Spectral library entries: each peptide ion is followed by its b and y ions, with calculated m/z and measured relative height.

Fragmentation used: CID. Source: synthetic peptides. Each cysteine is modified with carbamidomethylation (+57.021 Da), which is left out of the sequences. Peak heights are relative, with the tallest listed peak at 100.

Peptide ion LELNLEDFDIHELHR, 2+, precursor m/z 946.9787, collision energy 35
312.178/11 y2
425.262/22 y3
470.261/11 b4
554.305/28 y4
583.345/11 b5
691.363/83 y5
712.388/17 b6
734.851/33 b12(2+)
769.373/28 y12(2+)
804.448/78 y6
825.915/100 y13(2+)
827.415/22 b7
890.437/11 y14(2+)
919.474/44 y7
1066.543/78 y8
1089.510/28 b9
1181.570/67 y9
1202.594/11 b10
1310.612/67 y10
1339.653/28 b11
1423.696/22 y11
1468.695/28 b12
1537.739/11 y12
1581.780/17 b13
1718.838/17 b14

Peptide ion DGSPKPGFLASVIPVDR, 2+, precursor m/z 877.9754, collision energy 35
486.267/20 y4
599.351/7 y5
635.861/6 y12(2+)
698.420/3 y6
699.909/4 y13(2+)
748.435/24 y14(2+)
785.452/11 y7
786.378/2 b8
791.951/5 y15(2+)
820.462/57 y16(2+)
856.489/11 y8
969.573/10 y9
970.499/3 b10
1116.641/3 y10
1156.600/2 b12
1173.663/5 y11
1269.684/12 b13
1270.715/100 y12
1398.810/2 y13
1465.805/2 b15
1495.863/1 y14
1580.832/9 b16

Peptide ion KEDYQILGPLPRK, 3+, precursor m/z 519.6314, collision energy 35
200.637/1 y3(2+)
257.179/2 y4(2+)
258.145/3 b2
268.621/4 b4(2+)
303.214/1 y2
305.705/22 y5(2+)
332.650/11 b5(2+)
334.216/43 y6(2+)
373.172/8 b3
389.193/37 b6(2+)
390.758/28 y7(2+)
400.267/29 y3
445.735/41 b7(2+)
447.300/5 y8(2+)
474.245/17 b8(2+)
511.329/63 y9(2+)
513.351/2 y4
536.235/5 b4
579.314/6 b10(2+)
592.861/20 y10(2+)
610.404/64 y5
627.840/5 b11(2+)
650.375/27 y11(2+)
664.294/37 b5
667.425/100 y6
705.891/14 b12(2+)
714.896/100 y12(2+)
777.378/58 b6
780.509/21 y7
890.462/12 b7
893.593/3 y8
947.483/9 b8

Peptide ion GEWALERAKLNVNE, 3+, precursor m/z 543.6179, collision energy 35
187.071/8 b2
262.103/4 y2
373.151/4 b3
421.711/3 b7(2+)
444.188/4 b4
457.230/4 b8(2+)
472.270/11 y8(2+)
521.277/4 b9(2+)
557.272/4 b5
577.819/3 b10(2+)
588.299/1 y5
593.333/7 y10(2+)
628.852/13 y11(2+)
634.841/5 b11(2+)
684.375/43 b12(2+)
686.314/3 b6
721.891/46 y12(2+)
741.397/100 b13(2+)
787.431/1 y7
842.416/1 b7
913.453/2 b8

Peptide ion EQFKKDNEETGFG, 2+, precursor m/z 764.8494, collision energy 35
223.108/11 y2
258.108/11 b2
280.129/3 y3
381.177/27 y4
388.701/6 b6(2+)
405.177/8 b3
498.717/5 y9(2+)
510.219/16 y5
533.272/3 b4
562.765/14 y10(2+)
574.765/9 b9(2+)
625.288/25 b10(2+)
636.299/100 y11(2+)
639.262/20 y6
653.799/36 b11(2+)
661.367/22 b5
700.328/91 y12(2+)
727.333/88 b12(2+)
753.305/27 y7
776.394/23 b6
868.332/6 y8
890.437/14 b7
996.427/55 y9
1019.479/25 b8
1124.522/30 y10
1148.522/42 b9
1249.570/5 b10
1271.590/33 y11
1306.591/3 b11

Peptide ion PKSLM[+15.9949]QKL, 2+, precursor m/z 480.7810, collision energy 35
226.155/42 b2
260.197/7 y2
313.187/5 b3
388.255/11 y3
415.234/100 b7(2+)
426.271/7 b4
432.255/23 y7(2+)
535.291/7 y4
573.307/12 b5
648.375/9 y5
701.365/21 b6
735.407/93 y6
829.460/4 b7
863.502/7 y7

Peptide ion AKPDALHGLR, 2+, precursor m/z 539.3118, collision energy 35
200.139/9 b2
333.706/2 y6(2+)
345.224/4 y3
412.219/2 b4
439.746/100 y8(2+)
482.283/5 y4
483.256/2 b5
503.793/2 y9(2+)
595.367/3 y5
596.340/2 b6
666.405/7 y6
733.399/3 b7
781.432/2 y7
878.484/83 y8
903.505/2 b9

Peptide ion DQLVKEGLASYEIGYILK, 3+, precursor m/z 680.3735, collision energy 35
244.093/13 b2
260.197/8 y2
357.177/15 b3
373.281/11 y3
418.250/1 y7(2+)
442.248/1 b8(2+)
456.245/18 b4
477.766/8 b9(2+)
499.781/12 y8(2+)
521.282/11 b10(2+)
536.344/51 y4
543.297/15 y9(2+)
578.816/12 y10(2+)
584.340/4 b5
593.366/100 y5
602.814/7 b11(2+)
635.358/2 y11(2+)
667.335/38 b12(2+)
706.450/68 y6
713.383/3 b6
723.877/48 b13(2+)
728.390/3 y13(2+)
752.388/59 b14(2+)
770.404/3 b7
792.438/25 y14(2+)
833.920/30 b15(2+)
835.492/74 y7
841.972/41 y15(2+)
883.488/18 b8
890.462/53 b16(2+)
898.514/79 y16(2+)
947.004/53 b17(2+)
954.525/19 b9
998.556/25 y8
1041.557/11 b10
1085.588/19 y9
1156.625/4 y10
1204.621/2 b11
1333.663/3 b12

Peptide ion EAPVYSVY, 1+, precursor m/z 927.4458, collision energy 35
298.140/2 b3
397.208/3 b4
531.245/12 y4
560.271/22 b5
647.304/18 b6
727.366/64 y6
746.372/100 b7

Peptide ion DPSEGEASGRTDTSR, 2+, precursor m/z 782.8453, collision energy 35
363.199/3 y3
568.768/3 y11(2+)
676.805/2 y13(2+)
725.332/100 y14(2+)
1087.465/2 b11
1202.492/2 b12

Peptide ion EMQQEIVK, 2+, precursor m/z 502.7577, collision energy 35
147.113/23 y1
246.181/63 y2
261.090/6 b2
359.265/37 y3
372.716/65 y6(2+)
389.149/4 b3
438.236/4 y7(2+)
488.308/85 y4
616.366/100 y5
744.425/34 y6
759.334/4 b6
858.403/11 b7

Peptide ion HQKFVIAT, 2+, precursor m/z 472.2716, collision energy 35
191.103/18 y2
266.125/18 b2
304.187/3 y3
320.682/6 b5(2+)
377.224/58 b6(2+)
394.220/6 b3
403.255/12 y4
412.742/100 b7(2+)
640.357/33 b5
678.419/27 y6
753.441/58 b6
806.477/24 y7
824.478/12 b7

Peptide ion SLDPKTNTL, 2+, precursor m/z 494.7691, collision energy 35
201.123/40 b2
233.150/3 y2
316.150/46 b3
337.198/2 y6(2+)
394.711/14 y7(2+)
429.222/20 b8(2+)
576.335/1 y5
673.388/73 y6
756.389/4 b7
788.415/100 y7
857.436/15 b8